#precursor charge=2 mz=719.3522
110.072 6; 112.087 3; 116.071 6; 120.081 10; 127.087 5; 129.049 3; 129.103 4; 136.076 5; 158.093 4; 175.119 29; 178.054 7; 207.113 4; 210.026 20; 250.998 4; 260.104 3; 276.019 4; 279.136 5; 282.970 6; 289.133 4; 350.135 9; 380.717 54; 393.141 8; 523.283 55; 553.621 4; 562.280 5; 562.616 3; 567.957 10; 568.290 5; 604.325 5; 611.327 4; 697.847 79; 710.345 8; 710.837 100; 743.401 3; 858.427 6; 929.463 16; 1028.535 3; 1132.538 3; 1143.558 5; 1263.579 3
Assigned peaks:
175.119  y1+
604.325  y5+
380.717  y6++
523.283  y9++
393.141  b3+
1132.538  b10+
1263.579  b11+
158.093  y1-NH3+
289.133  y2-NH3+
743.401  y6-NH3+
858.427  y7-NH3+
929.463  y8-NH3+
1028.535  y9-NH3+
1143.558  y10-NH3+
260.104  b2-H2O+
710.345  precursor-H2O++
710.837  precursor-NH3++
112.087  imm R-NH3
120.081  imm F
Suggested sequence: [Carbamyl]-SFDVADRQVAMR
How sure: 40%
Other possibilities: anything else (60%)
Precursor neutral mass: 1436.690 Da

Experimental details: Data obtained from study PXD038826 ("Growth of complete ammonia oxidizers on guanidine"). Taxonomy: Candidatus Nitrospira inopinata. Proteins were digested with trypsin. These are HCD spectra acquired on Q Exactive HF.